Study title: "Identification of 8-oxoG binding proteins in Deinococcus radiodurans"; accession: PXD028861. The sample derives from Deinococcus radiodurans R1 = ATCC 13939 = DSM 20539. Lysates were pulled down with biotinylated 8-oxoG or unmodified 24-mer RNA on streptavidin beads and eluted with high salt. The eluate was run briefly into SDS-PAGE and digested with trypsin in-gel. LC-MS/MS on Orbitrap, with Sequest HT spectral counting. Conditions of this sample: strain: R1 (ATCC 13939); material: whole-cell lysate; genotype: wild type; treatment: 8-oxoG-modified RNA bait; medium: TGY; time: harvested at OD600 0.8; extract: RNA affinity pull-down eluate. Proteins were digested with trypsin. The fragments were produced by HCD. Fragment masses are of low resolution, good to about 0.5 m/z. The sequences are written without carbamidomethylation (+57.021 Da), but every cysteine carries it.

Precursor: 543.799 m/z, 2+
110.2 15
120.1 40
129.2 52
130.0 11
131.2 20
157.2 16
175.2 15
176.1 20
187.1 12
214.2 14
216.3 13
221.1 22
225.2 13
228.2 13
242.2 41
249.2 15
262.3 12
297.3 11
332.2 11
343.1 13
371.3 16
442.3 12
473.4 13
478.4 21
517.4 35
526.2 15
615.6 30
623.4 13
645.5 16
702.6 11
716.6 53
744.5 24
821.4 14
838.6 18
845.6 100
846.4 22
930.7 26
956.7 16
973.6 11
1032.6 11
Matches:
- IQEAQAALSR (confidence 99%)
Mods: none | Calculated monoisotopic mass: 1085.5829 Da | From protein: Nuclease SbcCD subunit C (sbcC, Q9RT44) | Neutral mass: 1085.583 Da | Residues the ladder does not order: A6-L8
Assignments:
| m/z | ion |
|---|---|
| 157.2 | y(1)-H2O |
| 175.2 | y(1) |
| 214.2 | a(2) |
| 225.2 | b(2)-NH3 |
| 242.2 | b(2) |
| 262.3 | y(2) |
| 371.3 | b(3) |
| 442.3 | b(4) |
| 517.4 | y(5) |
| 623.4 | b(6)-H2O |
| 645.5 | y(6) |
| 716.6 | y(7) |
| 845.6 | y(8) |
| 846.4 | y(8)+i |
| 956.7 | y(9)-NH3 |
| 973.6 | y(9) |